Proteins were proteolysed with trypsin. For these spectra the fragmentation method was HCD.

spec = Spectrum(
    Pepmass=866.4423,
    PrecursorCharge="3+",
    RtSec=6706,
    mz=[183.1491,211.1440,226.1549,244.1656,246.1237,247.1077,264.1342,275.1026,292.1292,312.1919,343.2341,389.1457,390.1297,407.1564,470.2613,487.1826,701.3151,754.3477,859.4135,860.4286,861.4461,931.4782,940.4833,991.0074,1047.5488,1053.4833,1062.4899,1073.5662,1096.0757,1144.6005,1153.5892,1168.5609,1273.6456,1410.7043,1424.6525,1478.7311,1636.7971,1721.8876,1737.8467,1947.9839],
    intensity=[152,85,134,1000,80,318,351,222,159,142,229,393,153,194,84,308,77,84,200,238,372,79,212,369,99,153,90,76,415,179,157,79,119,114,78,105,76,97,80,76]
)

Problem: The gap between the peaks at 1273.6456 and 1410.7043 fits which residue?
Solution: The gap comes to 137.0587. The residue that fits is histidine (H), residue mass 137.0589.

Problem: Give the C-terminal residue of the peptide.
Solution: K, that is, lysine.

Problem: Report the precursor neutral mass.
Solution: 2596.305 Da, found by subtracting 1.00728 from the m/z and multiplying the difference by 3.

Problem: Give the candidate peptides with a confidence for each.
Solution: QYDPLTGTPLTHEAC[+57.0215]DQLTIVPK 90%

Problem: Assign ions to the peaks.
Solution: 244.1656 is y2, 1096.0757 is y20(2+), 389.1457 is b3-H2O, 861.4461 is y15(2+), 991.0074 is y18(2+), 264.1342 is a2, 487.1826 is b4-NH3, 860.4286 is precursor-H2O(3+), 343.2341 is y3, 275.1026 is b2-NH3, 940.4833 is y17(2+), 407.1564 is b3, 1144.6005 is y10, 292.1292 is b2, 1153.5892 is y21(2+), 390.1297 is b3-NH3, 183.1491 is internal-PL-CO, 312.1919 is internal-PLT, 226.1549 is y2-H2O, 1273.6456 is y11, 1410.7043 is y12, 1047.5488 is y19(2+), 1721.8876 is y15, 1062.4899 is b19-H2O(2+), 211.1440 is internal-PL, 470.2613 is internal-PLTGT, 1168.5609 is b21-H2O(2+), 931.4782 is y17-H2O(2+), 701.3151 is b6-NH3, 1073.5662 is y9

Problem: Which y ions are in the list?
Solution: y2, y3, y9, y10, y11, y12, y15, y17, y18, y19, y20 and y21.

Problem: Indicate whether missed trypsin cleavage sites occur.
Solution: No, none.